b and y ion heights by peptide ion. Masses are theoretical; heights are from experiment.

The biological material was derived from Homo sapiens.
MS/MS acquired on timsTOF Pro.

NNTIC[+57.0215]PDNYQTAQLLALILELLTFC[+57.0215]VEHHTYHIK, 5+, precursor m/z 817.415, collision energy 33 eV
330.141: 15.6 b3 | 443.225: 100.0 b4 | 468.246: 39.5 y7²⁺ |
560.319: 37.0 y4 | 603.255: 32.9 b5 | 661.367: 14.5 y5 |
662.317: 35.3 y10²⁺ | 735.851: 33.6 y11²⁺ | 786.375: 28.7 y12²⁺ |
798.426: 39.1 y6 | 815.335: 17.3 b7 | 842.917: 33.6 y13²⁺ |
899.459: 29.4 y14²⁺ | 929.378: 19.0 b8 | 935.485: 19.7 y7 |
963.980: 30.4 y15²⁺ | 1020.522: 36.3 y16²⁺ | 1064.527: 40.8 y8 |
1077.064: 23.5 y17²⁺ | 1133.606: 31.8 y18²⁺ | 1169.125: 37.0 y19²⁺ |
1220.500: 11.4 b10 | 1282.209: 41.5 y21²⁺

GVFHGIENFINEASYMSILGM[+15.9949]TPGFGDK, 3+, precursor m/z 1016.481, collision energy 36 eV
620.304: 38.6 y6 | 679.330: 64.8 b12²⁺ | 685.328: 61.4 y13²⁺ |
714.849: 64.2 b13²⁺ | 721.352: 36.5 y7 | 740.373: 53.1 b7 |
766.860: 100.0 y14²⁺ | 868.387: 40.7 y8 | 925.408: 60.0 y9 |
967.437: 58.6 y18²⁺ | 1038.492: 61.4 y10 | 1151.577: 28.3 y11 |
1214.569: 49.0 b22²⁺ | 1228.611: 37.2 b11

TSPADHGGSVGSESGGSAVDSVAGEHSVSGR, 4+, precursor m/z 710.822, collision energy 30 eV
319.172: 42.8 y3 | 405.672: 30.3 b9²⁺ | 414.702: 26.9 y8²⁺ |
450.220: 49.6 y9²⁺ | 472.204: 23.9 b5 | 499.754: 74.2 y10²⁺ |
505.273: 28.0 y5 | 527.233: 50.0 b12²⁺ | 543.270: 17.8 y11²⁺ |
591.755: 37.9 b13²⁺ | 600.784: 100.0 y12²⁺ | 635.271: 37.9 b14²⁺ |
642.332: 20.1 y6 | 650.318: 84.9 y13²⁺ | 663.781: 47.7 b15²⁺ |
666.284: 24.6 b7 | 685.837: 28.8 y14²⁺ | 692.292: 54.5 b16²⁺ |
723.306: 37.5 b8 | 729.353: 7.6 y15²⁺ | 757.863: 37.9 y16²⁺ |
771.374: 26.1 y7 | 786.374: 67.8 y17²⁺ | 810.338: 12.1 b9 |
820.861: 47.3 b19²⁺ | 828.396: 7.6 y8 | 829.890: 58.3 y18²⁺ |
894.411: 70.5 y19²⁺ | 899.433: 78.4 y9 | 909.406: 50.8 b10 |
937.927: 37.1 y20²⁺ | 966.428: 39.4 b11 | 966.438: 27.3 y21²⁺ |
998.501: 33.3 y10 | 1035.454: 32.6 b24²⁺ | 1053.460: 7.6 b12 |
1085.533: 21.6 y11 | 1182.502: 11.4 b13 | 1200.560: 34.1 y12

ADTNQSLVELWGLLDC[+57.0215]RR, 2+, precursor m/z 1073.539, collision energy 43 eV
719.362: 81.1 y5 | 832.446: 66.7 y6 | 889.467: 40.6 y7 |
958.448: 88.3 b9 | 1075.547: 100.0 y8 | 1188.631: 58.5 y9 |
1314.632: 79.3 b12 | 1317.673: 9.9 y10 | 1416.742: 98.2 y11

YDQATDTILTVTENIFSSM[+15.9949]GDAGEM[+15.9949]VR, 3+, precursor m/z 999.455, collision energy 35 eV
274.187: 81.9 y2 | 407.156: 89.5 b3 | 421.223: 72.9 y3 |
478.193: 92.5 b4 | 499.208: 39.8 y9²⁺ | 542.724: 24.8 y10²⁺ |
550.265: 69.2 y4 | 579.241: 63.9 b5 | 586.240: 91.0 y11²⁺ |
607.287: 100.0 y5 | 659.774: 85.0 y12²⁺ | 678.324: 39.1 y6 |
694.268: 41.4 b6 | 716.316: 60.9 y13²⁺ | 793.351: 31.6 y7 |
795.316: 43.6 b7 | 837.859: 54.9 y15²⁺ | 850.372: 75.2 y8 |
888.382: 65.4 y16²⁺ | 908.400: 48.1 b8 | 937.917: 88.0 y17²⁺ |
988.440: 32.3 y18²⁺ | 997.408: 81.9 y9 | 1021.484: 32.3 b9 |
1044.982: 78.2 y19²⁺ | 1084.440: 63.1 y10 | 1122.531: 54.2 b10 |
1171.472: 43.6 y11 | 1221.600: 39.1 b11 | 1318.540: 39.1 y12 |
1431.624: 51.1 y13 | 1678.817: 77.4 b15

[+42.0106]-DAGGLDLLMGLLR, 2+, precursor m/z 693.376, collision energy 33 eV
288.203: 46.1 y2 | 456.209: 100.0 b5 | 571.236: 15.6 b6 |
589.349: 38.3 y5 | 684.320: 47.4 b7 | 702.433: 67.5 y6 |
815.517: 63.6 y7

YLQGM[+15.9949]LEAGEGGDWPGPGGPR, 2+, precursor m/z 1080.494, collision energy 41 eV
405.213: 57.6 b3 | 462.235: 49.0 b4 | 483.267: 46.2 y5 |
609.270: 63.2 b5 | 637.342: 55.7 y7 | 722.354: 66.0 b6 |
823.421: 40.6 y8 | 851.397: 34.9 b7 | 922.434: 44.3 b8 |
995.469: 47.2 y10 | 1052.491: 18.9 y11 | 1108.498: 100.0 b10 |
1238.555: 18.9 y13 | 1309.592: 52.8 y14

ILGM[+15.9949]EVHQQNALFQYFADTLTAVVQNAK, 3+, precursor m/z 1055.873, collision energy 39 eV
460.251: 75.7 y4 | 559.320: 100.0 y5 | 729.425: 56.9 y7 |
749.380: 58.3 b13²⁺ | 796.402: 72.2 b7 | 813.409: 39.6 b14²⁺ |
830.473: 47.2 y8 | 1057.549: 98.6 y19²⁺ | 1159.632: 50.7 y11 |
1230.669: 86.1 y12 | 1254.615: 58.3 b22²⁺ | 1304.149: 20.1 b23²⁺ |
1350.683: 50.7 b12

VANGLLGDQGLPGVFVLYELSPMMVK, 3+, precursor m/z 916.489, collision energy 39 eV
568.345: 67.3 b6 | 605.315: 53.5 y5 | 625.367: 41.6 b7 |
692.347: 21.8 y6 | 805.431: 81.2 y7 | 868.452: 36.6 b9 |
1038.558: 58.4 b11 | 1097.537: 100.0 y9

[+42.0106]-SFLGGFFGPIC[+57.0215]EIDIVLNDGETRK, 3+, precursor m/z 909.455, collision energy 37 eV
277.118: 43.1 b2 | 390.202: 92.7 b3 | 447.224: 49.6 b4 |
504.245: 100.0 b5 | 651.314: 49.6 b6 | 936.480: 28.5 y16²⁺ |
964.991: 76.4 y17²⁺ | 1038.525: 92.7 y18²⁺ | 1144.632: 18.7 y10

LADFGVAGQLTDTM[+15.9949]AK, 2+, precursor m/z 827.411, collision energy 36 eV
300.155: 48.9 b3 | 447.224: 45.1 b4 | 466.233: 50.4 y4 |
504.245: 81.9 b5 | 603.314: 36.1 b6 | 674.351: 54.9 b7 |
682.308: 80.5 y6 | 731.372: 37.6 b8 | 795.392: 69.2 y7 |
859.431: 100.0 b9 | 923.450: 62.4 y8 | 980.472: 54.9 y9 |
1051.509: 79.7 y10 | 1073.563: 72.2 b11 | 1150.577: 48.1 y11 |
1207.599: 35.3 y12